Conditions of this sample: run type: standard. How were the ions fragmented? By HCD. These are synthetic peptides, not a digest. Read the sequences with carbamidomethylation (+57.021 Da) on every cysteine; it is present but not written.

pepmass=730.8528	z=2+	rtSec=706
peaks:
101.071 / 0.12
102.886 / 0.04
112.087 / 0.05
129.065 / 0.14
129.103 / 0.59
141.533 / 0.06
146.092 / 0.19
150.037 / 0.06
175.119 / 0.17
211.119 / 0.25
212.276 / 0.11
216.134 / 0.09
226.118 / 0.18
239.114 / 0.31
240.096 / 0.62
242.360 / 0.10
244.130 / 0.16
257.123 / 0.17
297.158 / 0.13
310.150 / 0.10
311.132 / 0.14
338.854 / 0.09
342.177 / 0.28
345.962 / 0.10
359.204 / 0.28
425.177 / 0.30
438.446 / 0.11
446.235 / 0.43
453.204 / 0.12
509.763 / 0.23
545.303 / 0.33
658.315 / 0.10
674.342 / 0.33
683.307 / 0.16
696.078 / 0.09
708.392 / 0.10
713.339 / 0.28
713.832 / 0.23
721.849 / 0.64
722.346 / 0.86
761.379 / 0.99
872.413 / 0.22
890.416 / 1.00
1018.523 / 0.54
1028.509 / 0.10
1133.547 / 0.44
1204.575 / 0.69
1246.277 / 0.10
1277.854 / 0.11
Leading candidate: QQADKESEVSPSR
Match probability: 0.99
Monoisotopic mass: 1459.6903 Da
Precursor error: +0.5 ppm
Matched intensity: 75%
Bonds covered: 10 of 12
Precursor neutral mass: 1459.691 Da
Order taken from the database: P11-S12
Assignments:
101.07 a1
112.09 Imm-R-NH3
175.12 y1
216.13 int DK-CO
239.11 b2-H2O
240.10 b2-NH3
244.13 int DK
257.12 b2
310.15 b3-H2O
311.13 b3-NH3
342.18 y3-NH3
359.20 y3
425.18 b4-H2O
446.24 y4
509.76 y9^2
545.30 y5
658.32 y12-NH3^2
674.34 y6
683.31 b6-NH3
721.85 prec-H2O^2
722.35 prec-NH3^2
761.38 y7
872.41 y8-H2O
890.42 y8
1018.52 y9
1133.55 y10
1204.58 y11